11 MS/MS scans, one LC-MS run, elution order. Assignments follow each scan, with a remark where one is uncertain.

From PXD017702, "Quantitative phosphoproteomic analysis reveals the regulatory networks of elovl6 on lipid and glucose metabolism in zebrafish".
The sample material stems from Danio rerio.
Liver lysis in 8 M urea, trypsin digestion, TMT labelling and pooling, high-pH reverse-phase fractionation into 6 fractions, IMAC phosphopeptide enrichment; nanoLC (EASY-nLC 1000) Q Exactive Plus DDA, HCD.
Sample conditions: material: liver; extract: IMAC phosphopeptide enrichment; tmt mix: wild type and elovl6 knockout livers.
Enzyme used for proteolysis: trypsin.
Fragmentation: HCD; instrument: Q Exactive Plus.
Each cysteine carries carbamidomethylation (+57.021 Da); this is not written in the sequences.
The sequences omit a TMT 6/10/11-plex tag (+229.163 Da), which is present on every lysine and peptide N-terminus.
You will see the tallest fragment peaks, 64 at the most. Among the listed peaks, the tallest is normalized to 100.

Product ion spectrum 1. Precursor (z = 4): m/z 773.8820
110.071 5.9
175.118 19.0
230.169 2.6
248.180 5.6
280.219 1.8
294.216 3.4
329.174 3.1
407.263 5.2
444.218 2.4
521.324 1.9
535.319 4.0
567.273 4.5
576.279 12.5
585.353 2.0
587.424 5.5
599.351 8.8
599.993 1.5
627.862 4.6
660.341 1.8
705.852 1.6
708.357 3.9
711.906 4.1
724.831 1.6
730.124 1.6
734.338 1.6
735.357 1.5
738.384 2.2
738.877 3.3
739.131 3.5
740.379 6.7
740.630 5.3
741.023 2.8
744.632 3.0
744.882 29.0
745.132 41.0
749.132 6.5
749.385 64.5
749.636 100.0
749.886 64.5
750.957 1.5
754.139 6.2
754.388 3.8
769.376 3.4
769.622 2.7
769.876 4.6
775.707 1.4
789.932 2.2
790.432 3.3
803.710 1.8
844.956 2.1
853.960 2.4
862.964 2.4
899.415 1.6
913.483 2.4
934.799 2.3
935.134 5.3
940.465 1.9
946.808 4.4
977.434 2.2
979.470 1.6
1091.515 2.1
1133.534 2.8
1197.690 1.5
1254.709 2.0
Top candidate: KPEQQQGPASS(ph)QHPGGPGEGRPGDR
P(correct): 0.50
Could also be: KPEQQQGPAS(ph)SQHPGGPGEGRPGDR, 0.45
These differ only in where the modification sits.
Species: Danio rerio
Peak identities, taking the likeliest candidate: {"110.071": "imm H", "175.118": "y1", "230.169": "tag ion", "294.216": "b1²⁺", "329.174": "y6²⁺", "407.263": "b3²⁺", "444.218": "y4", "535.319": "b5²⁺", "567.273": "y12-H2O²⁺", "576.279": "y12²⁺", "587.424": "b1", "599.351": "b6²⁺", "627.862": "b7²⁺", "711.906": "b9²⁺", "749.385": "prec-H3PO4⁴⁺", "749.636": "prec-H3PO4⁴⁺ 13C", "749.886": "prec-H3PO4⁴⁺ 13C2", "769.376": "prec-H2O⁴⁺", "769.622": "prec-NH3⁴⁺", "769.876": "prec-NH3⁴⁺ 13C", "789.932": "b11-H3PO4²⁺", "790.432": "b11-H3PO4²⁺ 13C", "853.960": "b12-H3PO4²⁺", "899.415": "y19-H3PO4²⁺", "979.470": "y10-H2O", "1091.515": "y22-H3PO4²⁺", "1133.534": "y12-H2O", "1197.690": "b6", "1254.709": "b7"}

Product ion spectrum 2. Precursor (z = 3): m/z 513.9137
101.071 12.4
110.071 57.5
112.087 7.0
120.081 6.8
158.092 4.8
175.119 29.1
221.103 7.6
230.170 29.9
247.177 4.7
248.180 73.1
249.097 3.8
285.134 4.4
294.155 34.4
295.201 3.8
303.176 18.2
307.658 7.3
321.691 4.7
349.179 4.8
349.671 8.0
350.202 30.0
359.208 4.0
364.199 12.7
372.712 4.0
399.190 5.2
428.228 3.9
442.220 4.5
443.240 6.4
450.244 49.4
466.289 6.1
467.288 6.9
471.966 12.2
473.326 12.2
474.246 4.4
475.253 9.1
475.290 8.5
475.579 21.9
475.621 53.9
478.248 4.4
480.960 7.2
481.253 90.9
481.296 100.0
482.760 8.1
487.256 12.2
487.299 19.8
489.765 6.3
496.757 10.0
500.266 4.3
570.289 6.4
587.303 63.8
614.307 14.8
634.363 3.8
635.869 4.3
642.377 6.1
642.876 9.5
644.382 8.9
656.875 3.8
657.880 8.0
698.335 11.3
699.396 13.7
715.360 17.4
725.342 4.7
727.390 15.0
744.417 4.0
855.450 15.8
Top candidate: GGSS(ph)GGLQHFQR
P(correct): 0.55
Could also be: GGS(ph)SGGLQHFQR, 0.45
These differ only in where the modification sits.
Species: Danio rerio
Peak identities, taking the likeliest candidate: {"101.071": "imm Q", "110.071": "imm H", "112.087": "imm R-NH3", "120.081": "imm F", "158.092": "y1-NH3", "175.119": "y1", "230.170": "tag ion", "285.134": "internal HF", "294.155": "y4²⁺", "303.176": "y2", "349.671": "y5-NH3²⁺", "443.240": "y7²⁺", "450.244": "y3", "481.253": "prec-H3PO4³⁺", "496.757": "b9-H3PO4²⁺", "500.266": "b4-H3PO4", "587.303": "y4", "614.307": "b6-H3PO4", "698.335": "y5-NH3", "715.360": "y5", "727.390": "b7-H3PO4", "855.450": "b8-H3PO4"}

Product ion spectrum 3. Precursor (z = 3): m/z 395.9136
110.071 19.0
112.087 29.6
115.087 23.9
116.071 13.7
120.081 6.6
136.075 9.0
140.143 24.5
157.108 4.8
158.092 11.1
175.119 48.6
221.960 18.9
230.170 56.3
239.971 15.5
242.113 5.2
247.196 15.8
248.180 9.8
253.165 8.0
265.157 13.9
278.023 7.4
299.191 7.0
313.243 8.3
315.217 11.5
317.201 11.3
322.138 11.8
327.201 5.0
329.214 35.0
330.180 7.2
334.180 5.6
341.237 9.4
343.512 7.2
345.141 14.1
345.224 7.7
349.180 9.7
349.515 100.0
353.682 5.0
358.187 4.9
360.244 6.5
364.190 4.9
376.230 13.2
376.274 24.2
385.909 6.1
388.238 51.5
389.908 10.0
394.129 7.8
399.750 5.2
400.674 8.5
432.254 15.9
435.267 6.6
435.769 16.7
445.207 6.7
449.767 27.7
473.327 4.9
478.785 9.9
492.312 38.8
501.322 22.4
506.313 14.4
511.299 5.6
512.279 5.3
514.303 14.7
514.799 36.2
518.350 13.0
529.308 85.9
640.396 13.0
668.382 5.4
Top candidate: SALRPSGLR
P(correct): 0.99
Could also be: none
Molecular formula: C48[13C]4H93N16[15N]O14; Calculated monoisotopic mass: 1184.7192 Da; Precursor mass error: -0.2 ppm; Bonds covered: 8 of 8; Species: Danio rerio
Peak identities: {"112.087": "imm R-NH3", "157.108": "y1-H2O", "158.092": "y1-NH3", "175.119": "y1", "230.170": "tag ion", "242.113": "internal PSG", "265.157": "y5²⁺", "317.201": "b1", "329.214": "b4²⁺", "345.224": "y3", "360.244": "a2", "388.238": "b2", "389.908": "prec-H2O³⁺", "399.750": "y7²⁺", "432.254": "y4", "435.267": "y8²⁺", "449.767": "b7²⁺", "473.327": "a3", "501.322": "b3", "506.313": "b8²⁺", "511.299": "y5-H2O", "512.279": "y5-NH3", "529.308": "y5", "640.396": "b4-NH3", "668.382": "y6-NH3"}

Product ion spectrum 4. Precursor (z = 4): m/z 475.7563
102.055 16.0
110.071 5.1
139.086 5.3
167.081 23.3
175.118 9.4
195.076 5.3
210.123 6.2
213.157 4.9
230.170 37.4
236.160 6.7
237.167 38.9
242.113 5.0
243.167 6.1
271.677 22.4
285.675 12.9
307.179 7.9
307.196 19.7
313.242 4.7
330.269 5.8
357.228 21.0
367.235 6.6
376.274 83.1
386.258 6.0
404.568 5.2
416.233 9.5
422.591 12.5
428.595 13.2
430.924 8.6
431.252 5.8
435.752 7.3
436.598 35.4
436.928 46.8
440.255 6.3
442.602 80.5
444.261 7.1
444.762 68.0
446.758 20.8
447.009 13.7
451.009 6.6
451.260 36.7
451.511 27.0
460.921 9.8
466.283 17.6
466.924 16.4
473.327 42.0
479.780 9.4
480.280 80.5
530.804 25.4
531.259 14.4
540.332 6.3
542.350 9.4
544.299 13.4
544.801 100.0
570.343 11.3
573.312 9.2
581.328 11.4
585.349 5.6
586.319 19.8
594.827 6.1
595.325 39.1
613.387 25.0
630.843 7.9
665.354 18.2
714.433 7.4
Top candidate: DADKAETAS(ph)PK
P(correct): 0.99
Could also be: none
Molecular formula: C70[13C]12H138N16[15N]3O29P; Calculated monoisotopic mass: 1898.9959 Da; Precursor mass error: +0.1 ppm; Bonds covered: 9 of 10; Species: Danio rerio
Peak identities: {"102.055": "imm E", "230.170": "tag ion", "237.167": "y2²⁺", "271.677": "y3-H3PO4²⁺", "307.196": "y4-H3PO4²⁺", "376.274": "y1", "416.233": "b2", "435.752": "b4-H2O²⁺", "444.762": "b4²⁺", "451.260": "prec-H3PO4⁴⁺", "451.511": "prec-H3PO4⁴⁺ 13C", "473.327": "y2", "480.280": "b5²⁺", "531.259": "b3", "542.350": "y3-H3PO4", "544.801": "b6²⁺", "586.319": "b7-H2O²⁺", "595.325": "b7²⁺", "613.387": "y4-H3PO4", "630.843": "b8²⁺", "665.354": "b9-H3PO4²⁺", "714.433": "y5-H3PO4"}

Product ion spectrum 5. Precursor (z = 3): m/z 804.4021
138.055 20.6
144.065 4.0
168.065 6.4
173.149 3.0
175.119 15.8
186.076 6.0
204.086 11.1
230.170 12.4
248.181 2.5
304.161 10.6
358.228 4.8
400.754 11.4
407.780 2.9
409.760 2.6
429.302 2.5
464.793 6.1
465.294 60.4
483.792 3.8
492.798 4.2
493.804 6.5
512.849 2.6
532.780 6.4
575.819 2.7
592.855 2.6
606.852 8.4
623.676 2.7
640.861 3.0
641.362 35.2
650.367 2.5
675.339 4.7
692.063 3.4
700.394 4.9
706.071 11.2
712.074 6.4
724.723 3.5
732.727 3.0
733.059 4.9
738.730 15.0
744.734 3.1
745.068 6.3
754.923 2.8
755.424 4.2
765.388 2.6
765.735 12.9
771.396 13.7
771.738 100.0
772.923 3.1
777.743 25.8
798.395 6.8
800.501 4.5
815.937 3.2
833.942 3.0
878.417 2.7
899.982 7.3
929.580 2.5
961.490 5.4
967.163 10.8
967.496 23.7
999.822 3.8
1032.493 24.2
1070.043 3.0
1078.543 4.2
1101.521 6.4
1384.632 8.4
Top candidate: QVKDGPES(ph)PSSNITEER
P(correct): 0.98
Could also be: none
Molecular formula: C92[13C]8H166N25[15N]2O39P; Calculated monoisotopic mass: 2410.1783 Da; Precursor mass error: +2.6 ppm; Bonds covered: 8 of 16; Species: Danio rerio
Peak identities: {"175.119": "y1", "230.170": "tag ion", "304.161": "y2", "358.228": "b1", "407.780": "b3²⁺", "429.302": "a2", "465.294": "b4²⁺", "493.804": "b5²⁺", "606.852": "b7²⁺", "641.362": "b8-H3PO4²⁺", "771.738": "prec-H3PO4³⁺", "798.395": "prec-H2O³⁺", "833.942": "b12-H3PO4²⁺", "929.580": "b4", "1032.493": "y9", "1070.043": "b16-H3PO4²⁺", "1101.521": "y10-H3PO4", "1384.632": "y13-H3PO4"}

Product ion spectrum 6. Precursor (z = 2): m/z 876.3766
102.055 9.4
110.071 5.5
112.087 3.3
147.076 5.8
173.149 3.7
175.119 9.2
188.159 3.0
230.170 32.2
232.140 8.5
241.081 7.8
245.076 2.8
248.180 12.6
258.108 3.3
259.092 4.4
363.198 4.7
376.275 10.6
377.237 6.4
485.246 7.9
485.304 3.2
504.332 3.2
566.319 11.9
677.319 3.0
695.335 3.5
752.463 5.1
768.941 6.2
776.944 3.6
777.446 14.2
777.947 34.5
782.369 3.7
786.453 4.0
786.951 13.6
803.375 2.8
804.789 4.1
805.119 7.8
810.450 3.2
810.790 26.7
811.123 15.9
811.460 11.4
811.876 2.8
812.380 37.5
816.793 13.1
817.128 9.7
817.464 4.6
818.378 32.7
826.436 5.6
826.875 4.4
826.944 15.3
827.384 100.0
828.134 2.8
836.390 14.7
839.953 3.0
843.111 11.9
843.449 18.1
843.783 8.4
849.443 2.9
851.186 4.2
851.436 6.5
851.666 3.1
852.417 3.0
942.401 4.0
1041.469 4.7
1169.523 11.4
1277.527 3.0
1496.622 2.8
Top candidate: FCSASCVQPS(ph)SGR
P(correct): 0.65
Could also be: FCSASCVQPSS(ph)GR, 0.35
These differ only in where the modification sits.
Species: Danio rerio
Peak identities, taking the likeliest candidate: {"112.087": "imm R-NH3", "175.119": "y1", "230.170": "tag ion", "232.140": "y2", "377.237": "b1", "485.246": "y5-H3PO4", "695.335": "b4", "782.369": "b5", "827.384": "prec-H3PO4²⁺", "942.401": "b6", "1041.469": "b7", "1169.523": "b8", "1277.527": "y12-H3PO4"}

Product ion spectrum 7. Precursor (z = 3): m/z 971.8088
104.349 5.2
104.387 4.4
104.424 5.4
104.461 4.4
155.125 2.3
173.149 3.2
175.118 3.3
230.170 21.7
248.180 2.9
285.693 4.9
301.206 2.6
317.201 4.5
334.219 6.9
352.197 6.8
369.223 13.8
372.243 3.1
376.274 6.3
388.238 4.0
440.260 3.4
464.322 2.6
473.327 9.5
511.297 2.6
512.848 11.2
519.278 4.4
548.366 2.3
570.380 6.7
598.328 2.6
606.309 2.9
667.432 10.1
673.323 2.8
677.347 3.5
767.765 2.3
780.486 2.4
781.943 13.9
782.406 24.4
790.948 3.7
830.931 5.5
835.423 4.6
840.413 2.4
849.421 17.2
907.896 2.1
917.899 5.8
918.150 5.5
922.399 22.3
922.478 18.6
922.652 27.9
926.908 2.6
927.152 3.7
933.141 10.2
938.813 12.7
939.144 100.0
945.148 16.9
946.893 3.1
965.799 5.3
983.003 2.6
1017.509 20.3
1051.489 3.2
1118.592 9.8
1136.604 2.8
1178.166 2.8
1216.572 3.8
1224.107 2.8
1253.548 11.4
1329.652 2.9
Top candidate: SAMSAGSTESDSKPAVS(ph)PSSAAPPR
P(correct): 0.98
Could also be: none
Molecular formula: C112[13C]8H200N31[15N]2O46PS; Calculated monoisotopic mass: 2912.3993 Da; Precursor mass error: +1.8 ppm; Bonds covered: 15 of 24; Species: Danio rerio
Peak identities: {"175.118": "y1", "230.170": "tag ion", "317.201": "b1", "352.197": "y3-NH3", "369.223": "y3", "388.238": "b2", "440.260": "y4", "511.297": "y5", "519.278": "b3", "598.328": "y6", "606.309": "b4", "677.347": "b5", "781.943": "y14-H3PO4²⁺", "782.406": "y8", "830.931": "y14²⁺", "840.413": "b13-H2O²⁺", "849.421": "b13²⁺", "939.144": "prec-H3PO4³⁺", "965.799": "prec-H2O³⁺", "983.003": "b16²⁺", "1017.509": "b17-H3PO4²⁺", "1051.489": "b9", "1118.592": "y12-H3PO4", "1216.572": "y12", "1224.107": "b22-H3PO4²⁺", "1253.548": "b11"}

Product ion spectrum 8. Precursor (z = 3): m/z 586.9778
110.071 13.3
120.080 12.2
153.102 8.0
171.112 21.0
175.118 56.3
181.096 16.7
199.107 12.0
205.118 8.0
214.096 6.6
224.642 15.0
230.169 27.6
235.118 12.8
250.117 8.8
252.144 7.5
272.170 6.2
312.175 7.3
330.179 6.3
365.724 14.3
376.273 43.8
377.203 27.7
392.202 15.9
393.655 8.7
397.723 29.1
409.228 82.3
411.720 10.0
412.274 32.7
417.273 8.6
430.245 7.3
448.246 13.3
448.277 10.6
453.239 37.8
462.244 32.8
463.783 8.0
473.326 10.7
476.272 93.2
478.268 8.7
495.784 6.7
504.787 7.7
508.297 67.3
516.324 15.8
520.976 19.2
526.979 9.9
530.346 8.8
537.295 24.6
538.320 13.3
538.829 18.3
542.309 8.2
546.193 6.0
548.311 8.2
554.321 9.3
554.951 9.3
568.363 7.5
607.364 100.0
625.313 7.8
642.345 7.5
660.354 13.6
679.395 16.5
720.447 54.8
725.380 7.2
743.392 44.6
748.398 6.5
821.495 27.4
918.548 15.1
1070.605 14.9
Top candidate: M(ox)VPST(ph)PTLVVPHR
P(correct): 0.90
Could also be: M(ox)VPS(ph)TPTLVVPHR, 0.10
These differ only in where the modification sits.
Molecular formula: C72[13C]4H129N19[15N]O23PS; Calculated monoisotopic mass: 1757.9102 Da; Precursor mass error: +0.8 ppm; Bonds covered: 11 of 12
Peak identities, taking the likeliest candidate: {"110.071": "imm H", "171.112": "internal PT-CO", "175.118": "y1", "181.096": "internal PT-H2O", "199.107": "internal PT", "205.118": "y3²⁺", "230.169": "tag ion", "235.118": "internal PH", "312.175": "y2", "377.203": "b1", "392.202": "y3-NH3", "409.228": "y3", "412.274": "b2-CH4SO", "448.277": "a2", "476.272": "b2", "508.297": "y4", "607.364": "y5", "642.345": "b4-H2O", "660.354": "b4", "720.447": "y6", "743.392": "b5-H3PO4", "821.495": "y7", "918.548": "y8"}

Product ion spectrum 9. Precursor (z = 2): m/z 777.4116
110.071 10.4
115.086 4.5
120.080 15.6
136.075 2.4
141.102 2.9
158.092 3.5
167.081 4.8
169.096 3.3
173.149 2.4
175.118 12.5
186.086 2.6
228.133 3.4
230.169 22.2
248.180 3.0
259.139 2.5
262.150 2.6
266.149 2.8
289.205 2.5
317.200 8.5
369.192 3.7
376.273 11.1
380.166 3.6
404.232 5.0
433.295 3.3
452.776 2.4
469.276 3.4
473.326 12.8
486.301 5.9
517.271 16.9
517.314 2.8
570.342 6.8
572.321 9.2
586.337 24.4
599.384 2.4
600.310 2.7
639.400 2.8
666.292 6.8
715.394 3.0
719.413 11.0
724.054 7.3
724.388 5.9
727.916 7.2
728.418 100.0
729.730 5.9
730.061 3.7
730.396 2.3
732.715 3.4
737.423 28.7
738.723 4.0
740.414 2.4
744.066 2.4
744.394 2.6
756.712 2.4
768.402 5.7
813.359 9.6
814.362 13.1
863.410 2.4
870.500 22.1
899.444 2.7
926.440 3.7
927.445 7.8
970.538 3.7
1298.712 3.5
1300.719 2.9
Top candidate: SSIS(ph)PSSLPITR
P(correct): 0.99
Could also be: none
Molecular formula: C61[13C]4H114N16[15N]O24P; Calculated monoisotopic mass: 1552.8065 Da; Precursor mass error: +1.4 ppm; Bonds covered: 7 of 11; Species: Danio rerio
Peak identities: {"158.092": "y1-NH3", "175.118": "y1", "230.169": "tag ion", "259.139": "y2-NH3", "289.205": "a1", "317.200": "b1", "404.232": "b2", "469.276": "y4-NH3", "486.301": "y4", "517.314": "b3", "586.337": "b4-H3PO4", "599.384": "y5", "728.418": "prec-H3PO4²⁺", "768.402": "prec-H2O²⁺", "870.500": "y8", "970.538": "b8-H3PO4"}

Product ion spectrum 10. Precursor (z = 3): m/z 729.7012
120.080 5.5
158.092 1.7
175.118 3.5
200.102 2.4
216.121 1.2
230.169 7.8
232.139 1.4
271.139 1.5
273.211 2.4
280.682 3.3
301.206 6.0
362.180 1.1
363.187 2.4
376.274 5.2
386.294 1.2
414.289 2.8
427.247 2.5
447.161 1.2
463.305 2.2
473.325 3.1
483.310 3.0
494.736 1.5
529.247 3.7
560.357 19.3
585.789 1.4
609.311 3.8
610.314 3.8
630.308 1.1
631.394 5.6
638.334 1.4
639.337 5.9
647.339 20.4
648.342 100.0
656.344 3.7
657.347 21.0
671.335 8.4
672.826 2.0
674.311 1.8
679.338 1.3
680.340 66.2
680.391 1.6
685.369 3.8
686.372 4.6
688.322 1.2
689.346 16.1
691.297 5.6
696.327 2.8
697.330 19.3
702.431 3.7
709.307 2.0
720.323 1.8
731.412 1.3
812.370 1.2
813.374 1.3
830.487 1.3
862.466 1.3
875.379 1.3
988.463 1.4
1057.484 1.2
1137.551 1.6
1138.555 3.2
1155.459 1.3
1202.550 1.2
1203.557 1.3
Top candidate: GAS(ph)PSPS(ph)LSLAQAAPSK
P(correct): 0.55
Could also be: GAS(ph)PS(ph)PSLSLAQAAPSK, 0.30
These differ only in where the modification sits.
Species: Danio rerio
Peak identities, taking the likeliest candidate: {"230.169": "tag ion", "280.682": "y3²⁺", "376.274": "y1", "427.247": "b3-H3PO4", "463.305": "y2", "560.357": "y3", "631.394": "y4", "691.297": "b5-H2O", "702.431": "y5", "709.307": "b5", "830.487": "y6", "875.379": "b7-H3PO4", "988.463": "b8-H3PO4", "1155.459": "b9-H2O"}

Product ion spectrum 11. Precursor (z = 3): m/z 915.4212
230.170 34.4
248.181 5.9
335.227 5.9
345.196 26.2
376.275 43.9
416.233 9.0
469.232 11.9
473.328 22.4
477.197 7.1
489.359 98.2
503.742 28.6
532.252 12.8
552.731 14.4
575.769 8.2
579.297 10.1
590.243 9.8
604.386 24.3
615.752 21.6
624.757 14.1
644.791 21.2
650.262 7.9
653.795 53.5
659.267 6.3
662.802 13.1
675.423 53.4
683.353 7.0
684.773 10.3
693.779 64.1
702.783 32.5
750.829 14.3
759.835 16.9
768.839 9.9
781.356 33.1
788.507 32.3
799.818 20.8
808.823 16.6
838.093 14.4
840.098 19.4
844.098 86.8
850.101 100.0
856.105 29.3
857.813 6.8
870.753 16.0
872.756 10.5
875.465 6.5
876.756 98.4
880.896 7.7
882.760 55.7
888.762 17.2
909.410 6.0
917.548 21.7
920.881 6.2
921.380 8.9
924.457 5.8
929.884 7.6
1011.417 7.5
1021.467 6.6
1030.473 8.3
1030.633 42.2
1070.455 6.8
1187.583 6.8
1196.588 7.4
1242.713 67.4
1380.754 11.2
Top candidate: DAYSDRS(ph)GSS(ph)SPDLEIADLK
P(correct): 0.45
Could also be: DAYSDRS(ph)GSSS(ph)PDLEIADLK, 0.45; DAYSDRS(ph)GS(ph)SSPDLEIADLK, 0.05
These differ only in where the modification sits.
Peak identities, taking the likeliest candidate: {"230.170": "tag ion", "345.196": "b1", "376.275": "y1", "416.233": "b2", "469.232": "b6²⁺", "489.359": "y2", "503.742": "b7-H3PO4²⁺", "532.252": "b8-H3PO4²⁺", "552.731": "b7²⁺", "575.769": "b9-H3PO4²⁺", "579.297": "b3", "604.386": "y3", "615.752": "b9-H2O²⁺", "624.757": "b9²⁺", "659.267": "b10-H3PO4²⁺", "675.423": "y4", "702.783": "b11-H3PO4²⁺", "781.356": "b5", "788.507": "y5", "808.823": "b13-H3PO4²⁺", "857.813": "b13²⁺", "882.760": "prec-H3PO4³⁺", "909.410": "prec-H2O³⁺", "917.548": "y6", "929.884": "b15-H3PO4²⁺", "1030.633": "y7", "1242.713": "y9"}